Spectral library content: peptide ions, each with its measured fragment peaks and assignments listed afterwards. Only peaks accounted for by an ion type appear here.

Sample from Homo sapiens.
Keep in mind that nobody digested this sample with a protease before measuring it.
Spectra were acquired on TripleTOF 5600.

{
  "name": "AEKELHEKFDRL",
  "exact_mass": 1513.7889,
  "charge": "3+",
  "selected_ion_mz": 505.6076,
  "m_z": [173.091, 271.181, 288.203, 395.220, 403.230, 419.215, 458.218, 481.922, 529.286, 550.289, 593.809, 648.850, 657.859, 678.396, 713.380, 807.440, 944.501, 1057.584, 1168.612, 1297.686, 1314.695, 1383.689],
  "rel_int": [202, 101, 311, 141, 238, 121, 97, 124, 364, 132, 104, 160, 474, 162, 212, 251, 121, 190, 198, 277, 999, 251],
  "assignment": ["a2", "y2-NH3", "y2", "y6-H2O++", "y3", "b7++", "b4", "y11+++", "y8++", "y4", "y9++", "y10-H2O++", "y10++", "y5", "y11-H2O++", "y6", "y7", "y8", "y9-H2O", "y10-NH3", "y10", "b11"]
}
Probability: 99%